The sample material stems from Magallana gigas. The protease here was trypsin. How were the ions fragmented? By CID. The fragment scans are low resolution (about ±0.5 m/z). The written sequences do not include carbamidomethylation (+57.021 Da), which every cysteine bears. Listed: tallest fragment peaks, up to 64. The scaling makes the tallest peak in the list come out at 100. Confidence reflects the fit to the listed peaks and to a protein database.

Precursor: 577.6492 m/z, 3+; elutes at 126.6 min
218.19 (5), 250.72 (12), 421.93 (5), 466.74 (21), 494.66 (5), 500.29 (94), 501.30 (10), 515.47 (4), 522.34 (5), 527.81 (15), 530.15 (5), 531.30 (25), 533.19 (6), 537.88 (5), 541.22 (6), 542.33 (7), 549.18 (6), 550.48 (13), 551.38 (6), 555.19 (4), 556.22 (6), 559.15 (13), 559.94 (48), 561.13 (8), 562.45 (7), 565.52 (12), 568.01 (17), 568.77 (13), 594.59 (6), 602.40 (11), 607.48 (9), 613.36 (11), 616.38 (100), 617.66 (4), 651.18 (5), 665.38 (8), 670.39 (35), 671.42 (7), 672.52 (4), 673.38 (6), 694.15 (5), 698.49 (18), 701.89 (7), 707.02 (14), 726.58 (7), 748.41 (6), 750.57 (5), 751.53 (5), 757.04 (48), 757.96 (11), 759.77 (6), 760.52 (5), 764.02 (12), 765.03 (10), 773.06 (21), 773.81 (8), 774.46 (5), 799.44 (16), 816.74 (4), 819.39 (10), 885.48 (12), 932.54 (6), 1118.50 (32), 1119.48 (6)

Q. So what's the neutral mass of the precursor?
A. The m/z less the proton mass (1.00728), all multiplied by 3, is 1729.926 Da.

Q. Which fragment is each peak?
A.
  500.29 y4
  250.72 y4^2+
  613.36 y5
  670.39 y6
  799.44 y7
  819.39 b7
  932.54 b8
  466.74 b8^2+
  531.30 b9^2+
  1118.50 b10
  559.94 b10^2+
  616.38 b11^2+
  607.48 b11-H2O^2+
  501.30 y4 isotope
  671.42 y6 isotope
  1119.48 b10 isotope

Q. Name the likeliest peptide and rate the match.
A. QVLTTEFIEGIPLDR (0.99)

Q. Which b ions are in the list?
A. b7, b8, b9, b10 and b11.

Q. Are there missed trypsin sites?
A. No.